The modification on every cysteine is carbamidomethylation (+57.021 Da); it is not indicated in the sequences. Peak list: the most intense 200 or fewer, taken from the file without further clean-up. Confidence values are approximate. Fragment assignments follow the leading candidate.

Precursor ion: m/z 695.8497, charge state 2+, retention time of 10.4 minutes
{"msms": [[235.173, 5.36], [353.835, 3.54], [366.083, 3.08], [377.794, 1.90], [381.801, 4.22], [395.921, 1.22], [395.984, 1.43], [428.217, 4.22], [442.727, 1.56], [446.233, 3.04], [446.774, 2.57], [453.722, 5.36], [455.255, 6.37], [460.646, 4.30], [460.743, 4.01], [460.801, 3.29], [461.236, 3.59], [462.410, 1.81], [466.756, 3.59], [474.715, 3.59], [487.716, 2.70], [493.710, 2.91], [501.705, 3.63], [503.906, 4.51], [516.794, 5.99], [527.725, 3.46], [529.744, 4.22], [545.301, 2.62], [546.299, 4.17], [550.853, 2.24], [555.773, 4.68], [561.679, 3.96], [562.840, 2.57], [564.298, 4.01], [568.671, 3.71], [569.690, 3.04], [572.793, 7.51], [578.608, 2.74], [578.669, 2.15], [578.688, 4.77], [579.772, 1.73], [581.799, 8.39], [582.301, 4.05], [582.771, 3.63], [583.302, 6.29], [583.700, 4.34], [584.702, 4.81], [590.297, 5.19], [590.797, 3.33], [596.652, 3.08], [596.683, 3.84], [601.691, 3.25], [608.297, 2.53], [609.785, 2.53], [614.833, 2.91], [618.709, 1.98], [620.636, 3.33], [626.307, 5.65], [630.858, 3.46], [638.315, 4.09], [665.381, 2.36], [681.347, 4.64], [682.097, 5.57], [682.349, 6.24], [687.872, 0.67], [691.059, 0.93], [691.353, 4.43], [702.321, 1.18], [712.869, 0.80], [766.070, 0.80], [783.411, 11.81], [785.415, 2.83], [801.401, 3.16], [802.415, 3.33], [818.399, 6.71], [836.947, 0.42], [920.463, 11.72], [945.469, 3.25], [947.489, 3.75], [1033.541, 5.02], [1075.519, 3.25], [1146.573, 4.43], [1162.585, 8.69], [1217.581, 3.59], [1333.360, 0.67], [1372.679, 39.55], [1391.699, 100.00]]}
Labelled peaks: y7+ (783.411), y8+ (920.463), y10+ (1162.585), y10++ (581.799), y10-H2O++ (572.793), y6+ (682.349), b5-H2O+ (590.297), y9+ (1033.541), b6-H2O+ (691.353), y4-H2O+ (428.217), y10++ isotope (582.301), y8++ (460.743), b8+ (945.469), y4+ (446.233), y5+ (545.301), b5+ (608.297)
Sequences that fit:
  VEELHTHVEAAR (confident, 99%)
Explained intensity: 20% | Bond coverage: 7 of 11 | From protein: Nuclear mitotic apparatus protein 1 (NUMA1, A0ABI0P0E9) | Location: 651-662 | Order not shown by the fragments: V1-E2, E9-R12

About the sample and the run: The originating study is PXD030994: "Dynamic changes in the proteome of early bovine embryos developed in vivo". The biological source of the sample is Bos taurus. Embryo pools lysed, reduced, alkylated and Trypsin/LysC digested with PreOmics iST kit; one embryo-equivalent (~300 ng) on Aurora C18 nanoLC column, 120 min gradient, timsTOF Pro DDA-PASEF; spectral counting quantification. Conditions of this sample: strain: Holstein (donor dams); material: pooled embryos; setting: developed in vivo; time: blastocyst. Cleaved with trypsin. Spectra from timsTOF Pro.